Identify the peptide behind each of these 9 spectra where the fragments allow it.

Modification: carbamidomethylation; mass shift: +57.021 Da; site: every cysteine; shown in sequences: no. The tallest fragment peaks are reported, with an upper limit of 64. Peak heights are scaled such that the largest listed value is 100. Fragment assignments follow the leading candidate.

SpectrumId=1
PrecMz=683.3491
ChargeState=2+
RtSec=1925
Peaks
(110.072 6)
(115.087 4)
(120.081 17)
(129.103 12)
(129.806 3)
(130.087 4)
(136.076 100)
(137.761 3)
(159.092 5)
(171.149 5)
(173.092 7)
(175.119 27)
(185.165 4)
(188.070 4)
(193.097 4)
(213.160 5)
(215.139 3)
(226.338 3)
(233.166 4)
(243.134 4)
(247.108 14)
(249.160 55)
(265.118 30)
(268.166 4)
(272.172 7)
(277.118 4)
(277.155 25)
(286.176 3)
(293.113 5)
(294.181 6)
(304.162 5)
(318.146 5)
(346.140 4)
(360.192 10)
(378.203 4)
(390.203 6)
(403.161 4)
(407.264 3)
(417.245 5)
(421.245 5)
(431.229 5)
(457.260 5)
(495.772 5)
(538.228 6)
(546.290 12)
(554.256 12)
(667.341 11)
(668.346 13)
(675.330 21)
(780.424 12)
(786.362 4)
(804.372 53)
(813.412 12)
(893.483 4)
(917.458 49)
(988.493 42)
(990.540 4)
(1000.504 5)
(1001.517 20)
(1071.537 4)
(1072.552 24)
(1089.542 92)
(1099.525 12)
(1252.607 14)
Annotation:
y1: 175.119
y2: 304.162
y3: 417.245
y4: 546.290
y5: 675.330
y6: 804.372
y7: 917.458
y8: 988.493
y9: 1089.542
y10: 1252.607
b2: 277.155
b3: 378.203
y6-H2O: 786.362
y9-H2O: 1071.537
b3-H2O: 360.192
b4-H2O: 431.229
a2: 249.160
internal TA: 173.092
internal LE-CO: 215.139
internal LE: 243.134
internal YT-H2O: 247.108
internal YT: 265.118
internal TAL-H2O: 268.166
internal TAL: 286.176
imm Y: 136.076
Candidate sequences:
1) IYTALEEEIER	very high
Calculated mass: 1364.6824 Da; Precursor mass error: +0.9 ppm; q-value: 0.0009; From protein: Heme oxygenase 1 (Hmox1, P14901); Position in protein: 57-67; Order taken from the database: none

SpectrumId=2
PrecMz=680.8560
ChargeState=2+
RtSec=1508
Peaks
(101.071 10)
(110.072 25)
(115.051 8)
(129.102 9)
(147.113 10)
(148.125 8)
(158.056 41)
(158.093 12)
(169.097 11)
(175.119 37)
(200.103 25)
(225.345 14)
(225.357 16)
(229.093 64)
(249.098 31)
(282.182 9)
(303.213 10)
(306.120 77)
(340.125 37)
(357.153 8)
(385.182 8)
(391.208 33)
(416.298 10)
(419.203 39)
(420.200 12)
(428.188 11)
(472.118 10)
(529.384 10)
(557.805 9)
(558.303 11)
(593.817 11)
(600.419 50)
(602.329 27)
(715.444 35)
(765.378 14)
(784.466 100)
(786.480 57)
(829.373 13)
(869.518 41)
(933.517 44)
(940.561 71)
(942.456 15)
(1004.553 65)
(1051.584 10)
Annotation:
y1: 175.119
y2: 303.213
y3: 416.298
y4: 529.384
y5: 600.419
y6: 715.444
y7: 786.480
y8: 933.517
y9: 1004.553
y11^2+: 602.329
b1: 158.056
b2: 229.093
b3: 357.153
b4: 428.188
y1-NH3: 158.093
y8-CH4SO: 869.518
y9-CH4SO: 940.561
y10-H2O^2+: 557.805
y10-NH3^2+: 558.303
y11-NH3^2+: 593.817
b3-NH3: 340.125
internal AQ: 200.103
imm Q: 101.071
Candidate sequences:
1) (+43.01)-NAQAM(+15.99)ADALLKR	high
Calculated mass: 1359.6929 Da; Precursor mass error: +3.4 ppm; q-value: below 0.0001; From protein: Serine hydroxymethyltransferase, mitochondrial (Shmt2, Q9CZN7); Position in protein: 357-368; Order taken from the database: none

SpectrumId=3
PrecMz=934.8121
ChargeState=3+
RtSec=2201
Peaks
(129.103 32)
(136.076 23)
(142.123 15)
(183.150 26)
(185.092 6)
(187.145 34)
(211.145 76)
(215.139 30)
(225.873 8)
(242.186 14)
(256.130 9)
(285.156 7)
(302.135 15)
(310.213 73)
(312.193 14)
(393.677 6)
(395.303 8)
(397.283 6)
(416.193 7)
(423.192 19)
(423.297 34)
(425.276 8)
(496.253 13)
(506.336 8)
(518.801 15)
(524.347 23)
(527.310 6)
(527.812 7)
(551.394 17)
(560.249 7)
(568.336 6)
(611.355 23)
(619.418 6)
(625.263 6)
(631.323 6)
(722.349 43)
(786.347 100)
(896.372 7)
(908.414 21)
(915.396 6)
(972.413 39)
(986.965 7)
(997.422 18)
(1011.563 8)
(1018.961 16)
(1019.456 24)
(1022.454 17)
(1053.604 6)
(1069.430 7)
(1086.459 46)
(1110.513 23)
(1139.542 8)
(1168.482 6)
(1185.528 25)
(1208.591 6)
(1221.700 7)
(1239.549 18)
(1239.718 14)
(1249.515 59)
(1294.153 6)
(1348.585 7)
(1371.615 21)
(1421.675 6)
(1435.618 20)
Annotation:
y3: 423.192
y4: 560.249
y6: 786.347
y6^2+: 393.677
y7: 915.396
y8: 972.413
y9: 1086.459
y10: 1249.515
y10^2+: 625.263
y11: 1348.585
y12: 1435.618
y18^2+: 1018.961
y20^2+: 1139.542
y23^2+: 1294.153
b2: 215.139
b3: 312.193
b4: 425.276
b5: 524.347
y1-H2O: 129.103
y4-CH4SO: 496.253
y6-CH4SO: 722.349
y8-CH4SO: 908.414
y9-CH4SO: 1022.454
y9-NH3: 1069.430
y10-CH4SO: 1185.528
y12-CH4SO: 1371.615
b5-H2O: 506.336
b6-H2O: 619.418
a2: 187.145
a4: 397.283
internal PL-CO: 183.150
internal PL: 211.145
internal LK: 242.186
internal PLV: 310.213
internal PFGN: 416.193
internal PLVL: 423.297
internal PLVLK: 551.394
imm Y: 136.076
y18^2+ 13C: 1019.456
Candidate sequences:
1) LTPLVLKPFGNSVSVYNGEPEHM(+15.99)EK at M+1	very high
Calculated mass: 2800.4106 Da; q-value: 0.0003; From protein: Delta(14)-sterol reductase LBR (Lbr, Q3U9G9); Position in protein: 127-151; Order taken from the database: L1-T2, L6-K7, P8-V13, P20-E21, M23-K25

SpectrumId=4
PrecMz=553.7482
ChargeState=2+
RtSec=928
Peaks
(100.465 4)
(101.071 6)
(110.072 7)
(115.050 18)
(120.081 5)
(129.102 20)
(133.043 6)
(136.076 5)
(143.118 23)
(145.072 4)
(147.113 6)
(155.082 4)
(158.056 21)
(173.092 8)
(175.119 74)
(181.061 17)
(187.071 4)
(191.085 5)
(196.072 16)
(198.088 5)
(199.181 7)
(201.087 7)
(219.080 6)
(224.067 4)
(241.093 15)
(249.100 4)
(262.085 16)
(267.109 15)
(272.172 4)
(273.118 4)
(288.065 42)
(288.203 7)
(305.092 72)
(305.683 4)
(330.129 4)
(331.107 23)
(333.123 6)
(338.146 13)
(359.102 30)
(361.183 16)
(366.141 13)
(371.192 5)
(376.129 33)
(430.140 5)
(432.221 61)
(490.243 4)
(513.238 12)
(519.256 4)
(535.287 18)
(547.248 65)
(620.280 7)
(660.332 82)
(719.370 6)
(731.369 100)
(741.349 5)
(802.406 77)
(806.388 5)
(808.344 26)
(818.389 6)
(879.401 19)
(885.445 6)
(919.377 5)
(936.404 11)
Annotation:
y1: 175.119
y3: 361.183
y4: 432.221
y5: 547.248
y6: 660.332
y7: 731.369
y8: 802.406
b1: 158.056
b2: 305.092
b3: 376.129
y2-NH3: 273.118
y9-CH4SO: 885.445
b2-CH4SO: 241.093
b2-NH3: 288.065
b3-NH3: 359.102
b4-NH3: 430.140
internal DA: 187.071
internal M(+15.99)A-CO: 191.085
internal M(+15.99)A: 219.080
internal AALD: 371.192
Candidate sequences:
1) (+43.01)-NM(+15.99)AALDAADR	moderate

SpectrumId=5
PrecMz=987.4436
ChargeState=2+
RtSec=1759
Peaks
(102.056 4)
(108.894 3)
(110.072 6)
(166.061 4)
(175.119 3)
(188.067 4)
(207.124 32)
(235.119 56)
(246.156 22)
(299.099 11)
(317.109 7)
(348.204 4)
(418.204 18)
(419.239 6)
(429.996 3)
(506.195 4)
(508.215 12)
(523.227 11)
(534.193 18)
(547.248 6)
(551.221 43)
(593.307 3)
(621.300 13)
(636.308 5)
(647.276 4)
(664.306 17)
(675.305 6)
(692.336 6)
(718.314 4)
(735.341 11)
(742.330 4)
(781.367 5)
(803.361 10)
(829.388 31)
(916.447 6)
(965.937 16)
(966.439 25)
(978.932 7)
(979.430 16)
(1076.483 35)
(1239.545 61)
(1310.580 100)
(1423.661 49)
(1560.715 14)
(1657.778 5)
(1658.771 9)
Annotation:
y2: 246.156
y4: 418.204
y5: 547.248
y6: 675.305
y7: 803.361
y8: 916.447
y9: 1076.483
y10: 1239.545
y11: 1310.580
y12: 1423.661
y13: 1560.715
y14: 1657.778
y14^2+: 829.388
b2: 188.067
b3: 317.109
b5: 551.221
b6: 664.306
b7: 735.341
y11-NH3^2+: 647.276
b3-H2O: 299.099
a5: 523.227
a6: 636.308
precursor-NH3^2+: 978.932
internal PH-CO: 207.124
internal PH: 235.119
internal PHL: 348.204
internal PHLA: 419.239
internal PHLAYC: 742.330
imm E: 102.056
imm H: 110.072
y14 13C: 1658.771
Candidate sequences:
1) (+43.01)-GSEPHLAYCLQQEGDRA	moderate

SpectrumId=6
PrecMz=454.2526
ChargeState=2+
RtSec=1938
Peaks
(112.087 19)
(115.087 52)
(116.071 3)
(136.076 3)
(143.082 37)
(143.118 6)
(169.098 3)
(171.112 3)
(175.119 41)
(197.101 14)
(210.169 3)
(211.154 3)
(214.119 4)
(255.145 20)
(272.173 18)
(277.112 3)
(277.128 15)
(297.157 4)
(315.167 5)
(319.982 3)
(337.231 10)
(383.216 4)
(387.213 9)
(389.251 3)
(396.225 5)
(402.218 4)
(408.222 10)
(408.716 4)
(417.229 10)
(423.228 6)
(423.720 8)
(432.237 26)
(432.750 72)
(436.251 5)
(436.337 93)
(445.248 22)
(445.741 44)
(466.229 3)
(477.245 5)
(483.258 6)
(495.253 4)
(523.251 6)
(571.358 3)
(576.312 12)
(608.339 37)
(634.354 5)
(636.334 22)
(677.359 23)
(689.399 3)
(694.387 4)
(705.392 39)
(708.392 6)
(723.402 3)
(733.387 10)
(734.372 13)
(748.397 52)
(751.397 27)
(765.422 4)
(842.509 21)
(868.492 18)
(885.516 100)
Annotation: nothing assigned
Candidate sequences: not identified

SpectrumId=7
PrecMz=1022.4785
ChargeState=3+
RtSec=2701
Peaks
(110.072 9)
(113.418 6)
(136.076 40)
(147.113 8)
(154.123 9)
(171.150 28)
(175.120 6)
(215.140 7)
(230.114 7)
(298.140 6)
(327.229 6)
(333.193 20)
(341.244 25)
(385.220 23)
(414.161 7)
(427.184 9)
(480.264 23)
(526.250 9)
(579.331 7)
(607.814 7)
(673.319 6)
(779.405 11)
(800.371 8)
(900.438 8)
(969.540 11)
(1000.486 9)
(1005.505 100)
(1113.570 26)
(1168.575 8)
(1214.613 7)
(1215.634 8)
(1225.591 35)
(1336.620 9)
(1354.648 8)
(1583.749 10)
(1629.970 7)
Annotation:
y1: 147.113
y2: 333.193
y3: 480.264
y4: 579.331
y6: 779.405
y8: 1005.505
y9: 1168.575
y10: 1225.591
b3: 385.220
b7: 800.371
b9: 1000.486
b10: 1113.570
b11: 1214.613
b11^2+: 607.814
y11-NH3: 1336.620
internal TI: 215.140
internal PEA: 298.140
internal PEAE: 427.184
internal PEAEV: 526.250
internal PEAEVF: 673.319
imm Y: 136.076
Candidate sequences:
1) DLRPGNM(+15.99)VTITCSSYQGYPEAEVFWK at M+1	high
Calculated mass: 3063.4106 Da; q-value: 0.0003; From protein: CD276 antigen (Cd276, Q8VE98); Position in protein: 154-179; Order taken from the database: D1-R3, P4-M7, V8-T9, C12-Q16, P19-E20, A21-E22

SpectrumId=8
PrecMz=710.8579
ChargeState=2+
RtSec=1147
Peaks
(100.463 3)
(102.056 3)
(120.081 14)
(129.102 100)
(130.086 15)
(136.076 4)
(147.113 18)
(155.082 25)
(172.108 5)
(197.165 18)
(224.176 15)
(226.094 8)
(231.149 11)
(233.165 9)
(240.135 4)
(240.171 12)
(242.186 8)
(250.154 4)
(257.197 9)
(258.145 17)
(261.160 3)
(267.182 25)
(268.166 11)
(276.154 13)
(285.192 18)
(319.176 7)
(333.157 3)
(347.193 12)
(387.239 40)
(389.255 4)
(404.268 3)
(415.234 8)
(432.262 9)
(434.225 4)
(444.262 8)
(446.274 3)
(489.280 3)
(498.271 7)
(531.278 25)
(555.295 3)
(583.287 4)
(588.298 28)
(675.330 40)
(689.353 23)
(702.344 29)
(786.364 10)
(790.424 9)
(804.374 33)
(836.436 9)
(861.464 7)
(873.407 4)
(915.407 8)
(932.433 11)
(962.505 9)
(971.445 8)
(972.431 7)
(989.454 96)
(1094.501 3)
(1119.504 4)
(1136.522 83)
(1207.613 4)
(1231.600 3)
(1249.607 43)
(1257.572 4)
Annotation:
y1: 147.113
y2: 276.154
y3: 347.193
y4: 434.225
y5: 531.278
y6: 588.298
y7: 675.330
y8: 804.374
y9: 932.433
y10: 989.454
y11: 1136.522
y12: 1249.607
b1: 172.108
b2: 285.192
b3: 432.262
b4: 489.280
y1-H2O: 129.102
y1-NH3: 130.086
y2-H2O: 258.145
y8-H2O: 786.364
y9-NH3: 915.407
y10-H2O: 971.445
y10-NH3: 972.431
y11-NH3: 1119.504
y12-H2O: 1231.600
b2-H2O: 267.182
b2-NH3: 268.166
b3-NH3: 415.234
b8-NH3: 873.407
b12-NH3: 1257.572
a2: 257.197
a3: 404.268
precursor-NH3^2+: 702.344
internal GP: 155.082
internal LF-CO: 233.165
internal LF: 261.160
internal FGQ: 333.157
imm E: 102.056
imm F: 120.081
Candidate sequences:
1) (+43.01)-KLFGQESGPSAEK	high
Calculated mass: 1419.6994 Da; Precursor mass error: +1.3 ppm; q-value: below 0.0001; From protein: FUN14 domain-containing protein 2 (Fundc2, Q9D6K8); Position in protein: 30-42; Order taken from the database: none

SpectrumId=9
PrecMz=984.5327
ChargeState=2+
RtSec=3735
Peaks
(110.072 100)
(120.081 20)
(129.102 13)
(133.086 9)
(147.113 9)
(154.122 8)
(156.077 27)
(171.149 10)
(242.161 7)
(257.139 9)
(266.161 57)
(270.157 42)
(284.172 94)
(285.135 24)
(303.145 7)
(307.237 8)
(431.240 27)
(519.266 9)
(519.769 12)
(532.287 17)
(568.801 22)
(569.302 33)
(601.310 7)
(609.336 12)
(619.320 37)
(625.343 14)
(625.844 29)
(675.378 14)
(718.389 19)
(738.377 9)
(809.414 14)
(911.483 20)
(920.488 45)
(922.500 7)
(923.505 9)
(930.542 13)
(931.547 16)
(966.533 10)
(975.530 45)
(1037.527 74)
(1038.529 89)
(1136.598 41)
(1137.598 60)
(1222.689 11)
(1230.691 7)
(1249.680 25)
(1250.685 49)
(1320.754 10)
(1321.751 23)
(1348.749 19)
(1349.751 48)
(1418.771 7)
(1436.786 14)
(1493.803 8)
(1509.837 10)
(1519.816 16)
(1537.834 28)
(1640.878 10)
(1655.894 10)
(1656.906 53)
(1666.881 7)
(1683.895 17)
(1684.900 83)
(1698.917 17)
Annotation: nothing assigned
Candidate sequences: unidentified

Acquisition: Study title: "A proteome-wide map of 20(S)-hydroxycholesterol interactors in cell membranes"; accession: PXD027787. The analysed material came from Mus musculus. Sample details: strain: NIH3T3; material: cell lysate; extract: biotinylated 20(S)-hydroxycholesterol probe pulldown. Digestion was done with trypsin. The fragmentation method was HCD.